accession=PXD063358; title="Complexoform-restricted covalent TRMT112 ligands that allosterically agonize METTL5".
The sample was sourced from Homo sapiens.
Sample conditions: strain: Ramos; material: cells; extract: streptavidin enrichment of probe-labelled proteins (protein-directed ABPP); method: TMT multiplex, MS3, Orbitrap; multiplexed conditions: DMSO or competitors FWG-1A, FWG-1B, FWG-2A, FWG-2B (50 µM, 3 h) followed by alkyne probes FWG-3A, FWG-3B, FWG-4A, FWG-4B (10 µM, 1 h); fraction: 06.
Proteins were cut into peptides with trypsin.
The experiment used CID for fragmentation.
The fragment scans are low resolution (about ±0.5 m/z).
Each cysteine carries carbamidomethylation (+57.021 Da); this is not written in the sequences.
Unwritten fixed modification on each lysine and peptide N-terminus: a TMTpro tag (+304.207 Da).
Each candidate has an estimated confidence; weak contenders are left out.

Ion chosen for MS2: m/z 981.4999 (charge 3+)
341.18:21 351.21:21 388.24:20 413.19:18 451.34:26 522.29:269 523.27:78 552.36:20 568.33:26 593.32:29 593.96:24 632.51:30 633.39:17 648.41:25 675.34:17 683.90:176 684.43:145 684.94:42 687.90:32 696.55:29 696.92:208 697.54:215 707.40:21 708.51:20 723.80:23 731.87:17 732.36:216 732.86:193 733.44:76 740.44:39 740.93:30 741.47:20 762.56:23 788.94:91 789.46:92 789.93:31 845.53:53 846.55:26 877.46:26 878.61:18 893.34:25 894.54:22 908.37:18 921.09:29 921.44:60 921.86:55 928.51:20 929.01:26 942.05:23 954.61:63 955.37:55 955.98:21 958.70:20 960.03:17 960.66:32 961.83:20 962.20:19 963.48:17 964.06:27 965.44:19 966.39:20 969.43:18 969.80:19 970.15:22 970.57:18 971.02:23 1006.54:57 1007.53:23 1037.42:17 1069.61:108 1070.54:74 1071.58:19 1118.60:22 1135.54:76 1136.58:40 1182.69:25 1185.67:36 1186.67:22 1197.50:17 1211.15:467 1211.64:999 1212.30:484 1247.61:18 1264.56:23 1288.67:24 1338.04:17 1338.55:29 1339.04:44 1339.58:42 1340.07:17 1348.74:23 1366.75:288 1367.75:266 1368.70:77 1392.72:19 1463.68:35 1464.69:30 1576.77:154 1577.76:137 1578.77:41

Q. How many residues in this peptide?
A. A total of 20 residues.

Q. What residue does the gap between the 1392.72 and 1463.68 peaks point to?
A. The gap comes to 70.96. The residue that fits is alanine (A), residue mass 71.04.

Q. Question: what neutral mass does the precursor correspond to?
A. 2941.478 Da, which is the difference m/z − 1.00728 multiplied by 3.

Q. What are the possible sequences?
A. TLENDEEQEALPSLDKPGWY [confident, 99%]

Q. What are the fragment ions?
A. {"y4+": 522.29, "y4+ M+1": 523.27, "b3+": 648.41, "y9++": 683.90, "b9++": 696.92, "b10++": 732.36, "y10++": 740.44, "b4+": 762.56, "b11++": 788.94, "b5+": 877.46, "b5+ M+1": 878.61, "y5+": 954.61, "b6+": 1006.54, "b6+ M+1": 1007.53, "y6+": 1069.61, "y6+ M+1": 1070.54, "b7-NH3+": 1118.60, "b7+": 1135.54, "b7+ M+1": 1136.58, "y7+": 1182.69, "b16++": 1211.15, "y18++": 1212.30, "y9-H2O+": 1348.74, "y9+": 1366.75, "y9+ M+1": 1367.75, "b9+": 1392.72, "b10+": 1463.68, "b10+ M+1": 1464.69, "b11+": 1576.77, "b11+ M+1": 1577.76}